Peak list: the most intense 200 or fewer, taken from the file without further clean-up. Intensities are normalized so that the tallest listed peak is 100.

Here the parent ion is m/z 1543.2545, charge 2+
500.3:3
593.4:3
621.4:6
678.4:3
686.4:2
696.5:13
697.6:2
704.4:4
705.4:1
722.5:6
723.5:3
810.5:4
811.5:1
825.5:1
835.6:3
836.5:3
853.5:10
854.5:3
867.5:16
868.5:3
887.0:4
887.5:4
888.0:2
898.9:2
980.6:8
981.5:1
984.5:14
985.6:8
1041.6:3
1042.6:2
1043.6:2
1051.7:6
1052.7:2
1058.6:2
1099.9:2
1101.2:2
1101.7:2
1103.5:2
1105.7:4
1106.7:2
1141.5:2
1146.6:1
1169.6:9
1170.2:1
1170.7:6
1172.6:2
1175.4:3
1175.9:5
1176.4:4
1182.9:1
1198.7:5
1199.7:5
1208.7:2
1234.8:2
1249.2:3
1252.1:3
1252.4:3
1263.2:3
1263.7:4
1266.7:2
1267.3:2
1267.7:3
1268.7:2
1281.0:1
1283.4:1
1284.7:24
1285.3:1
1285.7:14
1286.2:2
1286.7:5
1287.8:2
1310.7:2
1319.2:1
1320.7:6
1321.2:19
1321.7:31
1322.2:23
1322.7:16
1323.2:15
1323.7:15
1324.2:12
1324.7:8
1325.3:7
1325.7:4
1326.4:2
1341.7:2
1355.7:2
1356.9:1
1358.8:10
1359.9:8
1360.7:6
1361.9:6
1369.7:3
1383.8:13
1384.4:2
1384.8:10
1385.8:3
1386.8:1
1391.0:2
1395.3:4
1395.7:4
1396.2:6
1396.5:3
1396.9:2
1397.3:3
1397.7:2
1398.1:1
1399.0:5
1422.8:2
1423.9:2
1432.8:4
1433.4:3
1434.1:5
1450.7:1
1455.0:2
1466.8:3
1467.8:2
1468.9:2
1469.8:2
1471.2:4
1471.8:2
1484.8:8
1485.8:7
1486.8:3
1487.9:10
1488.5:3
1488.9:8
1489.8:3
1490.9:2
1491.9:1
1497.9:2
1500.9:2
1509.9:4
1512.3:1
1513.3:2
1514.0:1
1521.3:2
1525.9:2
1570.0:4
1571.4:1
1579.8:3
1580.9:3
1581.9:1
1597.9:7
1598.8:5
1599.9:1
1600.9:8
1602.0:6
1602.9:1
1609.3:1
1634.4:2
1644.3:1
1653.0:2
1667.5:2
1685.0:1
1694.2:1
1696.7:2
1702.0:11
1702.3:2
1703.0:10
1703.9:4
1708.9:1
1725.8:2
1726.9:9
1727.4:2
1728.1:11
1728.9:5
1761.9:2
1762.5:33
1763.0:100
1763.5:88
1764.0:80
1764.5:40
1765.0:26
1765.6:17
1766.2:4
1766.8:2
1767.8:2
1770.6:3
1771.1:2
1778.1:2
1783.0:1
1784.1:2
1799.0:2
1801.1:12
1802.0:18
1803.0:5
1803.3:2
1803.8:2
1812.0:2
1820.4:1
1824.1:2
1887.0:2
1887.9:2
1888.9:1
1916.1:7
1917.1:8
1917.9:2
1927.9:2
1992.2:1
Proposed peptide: (tmt)-DIYTMMGQN(deam)VTLEC(cam)FALGNPVPDIR selected as M+1
Conf.: 90%
Modified residues: a TMT 6/10/11-plex tag on the N-terminus, deamidation on N9 and carbamidomethylation on C14
Molecular formula: C132[13C]4H215N32[15N]O42S3
Calculated mass: 3083.4969 Da
Explained intensity: 25%
Cleavages seen: 17 of 24
Neutral mass: 3084.494 Da (M+1 peak)
Order not fixed by the main ion series: D1-T4, P20-V21, P22-R25
Assigned peaks: 500.3 y(4); 593.4 a(3); 696.5 y(6); 697.6 y(6) M+1; 704.4 b(4)-H2O; 705.4 b(4)-H2O M+1; 722.5 b(4); 723.5 b(4) M+1; 810.5 y(7); 811.5 y(7) M+1; 835.6 b(5)-H2O; 853.5 b(5); 854.5 b(5) M+1; 867.5 y(8); 868.5 y(8) M+1; 980.6 y(9); 981.5 y(9) M+1; 984.5 b(6); 985.6 b(6) M+1; 1041.6 b(7); 1042.6 b(7) M+1; 1051.7 y(10); 1052.7 y(10) M+1; 1169.6 b(8); 1198.7 y(11); 1267.7 b(9)-NH3; 1268.7 b(9)-NH3 M+1; 1284.7 b(9); 1355.7 a(10); 1358.8 y(12); 1359.9 y(12) M+1; 1383.8 b(10); 1466.8 b(11)-H2O; 1469.8 y(13)-H2O; 1484.8 b(11); 1485.8 b(11) M+1; 1487.9 y(13); 1597.9 b(12); 1598.8 b(12) M+1; 1600.9 y(14); 1602.0 y(14) M+1; 1702.0 y(15); 1726.9 b(13); 1801.1 y(16); 1887.0 b(14); 1887.9 b(14) M+1; 1916.1 y(17); 1917.1 y(17) M+1

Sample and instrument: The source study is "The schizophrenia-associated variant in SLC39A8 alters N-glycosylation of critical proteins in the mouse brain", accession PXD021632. Sample details: organism: Mus musculus; material: cerebral cortex; time: adult; extract: N-glycopeptides (HILIC and multi-lectin enrichment, PNGase F deglycosylated); fraction: 11. The digesting enzyme was trypsin. Note that the data were acquired on Orbitrap Fusion Lumos with CID fragmentation. Expect fragment mass errors of up to 0.5 m/z.